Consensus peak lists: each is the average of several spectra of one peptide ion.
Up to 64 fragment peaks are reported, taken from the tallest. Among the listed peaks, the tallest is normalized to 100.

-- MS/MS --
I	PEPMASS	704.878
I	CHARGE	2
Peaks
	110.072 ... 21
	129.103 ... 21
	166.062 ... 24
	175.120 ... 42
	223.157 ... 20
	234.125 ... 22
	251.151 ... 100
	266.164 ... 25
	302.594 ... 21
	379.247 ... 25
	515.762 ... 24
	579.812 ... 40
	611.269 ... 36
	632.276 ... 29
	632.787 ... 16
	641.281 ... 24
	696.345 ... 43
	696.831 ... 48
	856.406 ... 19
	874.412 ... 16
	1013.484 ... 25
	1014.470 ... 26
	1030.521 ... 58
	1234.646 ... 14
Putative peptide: LHKPEEAAAMRR
How sure: 90%
Also possible: none
Modified residues: none; Chemical formula: C59H101N21O17S; Monoisotopic mass: 1407.7405 Da; Matched intensity: 53%; Backbone bonds with an ion: 3 of 11; Protein: Protein HemY (hemY, P0ACB7); Species: Escherichia coli; Order not fixed by the main ion series: L1-H2, P4-R11
What each peak is:
251.151: b2
1030.521: y9
175.120: y1
579.812: y10^2
379.247: b3
1013.484: y9-NH3
266.164: internal-HK
515.762: y9^2
110.072: immonium H
223.157: a2
1234.646: b11

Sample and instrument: Origin (species): Escherichia coli. The experiment used HCD for fragmentation.